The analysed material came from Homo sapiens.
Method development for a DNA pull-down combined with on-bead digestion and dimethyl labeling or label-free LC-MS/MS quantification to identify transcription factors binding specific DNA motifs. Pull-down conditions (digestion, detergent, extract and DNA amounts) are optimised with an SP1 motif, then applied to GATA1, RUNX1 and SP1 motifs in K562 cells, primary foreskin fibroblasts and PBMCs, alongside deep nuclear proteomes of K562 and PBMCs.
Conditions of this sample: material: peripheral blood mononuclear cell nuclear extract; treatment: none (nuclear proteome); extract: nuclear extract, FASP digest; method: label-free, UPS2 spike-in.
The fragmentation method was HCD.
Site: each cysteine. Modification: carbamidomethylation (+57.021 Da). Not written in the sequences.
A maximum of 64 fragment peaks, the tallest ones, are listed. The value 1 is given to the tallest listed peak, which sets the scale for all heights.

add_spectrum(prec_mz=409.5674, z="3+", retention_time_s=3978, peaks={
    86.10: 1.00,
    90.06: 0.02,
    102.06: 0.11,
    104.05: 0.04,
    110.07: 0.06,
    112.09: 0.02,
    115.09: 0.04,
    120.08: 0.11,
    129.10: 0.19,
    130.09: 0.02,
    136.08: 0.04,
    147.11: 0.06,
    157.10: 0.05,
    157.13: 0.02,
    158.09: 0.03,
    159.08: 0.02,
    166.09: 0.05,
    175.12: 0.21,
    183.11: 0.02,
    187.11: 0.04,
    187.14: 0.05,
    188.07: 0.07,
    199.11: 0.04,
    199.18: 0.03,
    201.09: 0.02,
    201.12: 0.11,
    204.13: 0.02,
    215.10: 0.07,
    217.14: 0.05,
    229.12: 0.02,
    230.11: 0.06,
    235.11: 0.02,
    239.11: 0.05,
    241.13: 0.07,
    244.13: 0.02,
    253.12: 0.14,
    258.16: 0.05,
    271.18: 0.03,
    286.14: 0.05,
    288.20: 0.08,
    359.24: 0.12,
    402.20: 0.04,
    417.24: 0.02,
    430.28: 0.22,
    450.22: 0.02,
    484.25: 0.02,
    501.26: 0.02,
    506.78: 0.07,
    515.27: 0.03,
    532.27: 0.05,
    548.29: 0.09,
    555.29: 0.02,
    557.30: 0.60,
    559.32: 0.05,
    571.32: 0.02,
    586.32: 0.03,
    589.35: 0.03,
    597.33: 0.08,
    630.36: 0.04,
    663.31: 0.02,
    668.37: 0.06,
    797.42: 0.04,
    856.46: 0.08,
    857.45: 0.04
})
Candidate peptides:
1. ITRPEAEAALR [99%]
Elemental formula: C52H91N17O17; Cleavages seen: 9 of 10; Source protein: Lymphocyte cytosolic protein 2 (LCP2, Q13094); Protein positions: 427-437; Precursor neutral mass: 1225.680 Da; Residues whose order the peaks leave open: P4-E5
Marked peaks: 86.10 -> immonium L/I; 102.06 -> immonium E; 112.09 -> immonium R-NH3; 158.09 -> y(1)-NH3; 175.12 -> y(1); 187.14 -> a(2); 201.09 -> internal EA; 258.16 -> internal TR; 271.18 -> y(2)-NH3; 288.20 -> y(2); 359.24 -> y(3); 430.28 -> y(4); 484.25 -> internal TRPE; 506.78 -> y(9)(2+); 548.29 -> y(10)-H2O(2+); 557.30 -> y(10)(2+); 559.32 -> y(5); 597.33 -> b(5); 630.36 -> y(6); 668.37 -> b(6); 797.42 -> b(7); 856.46 -> y(8)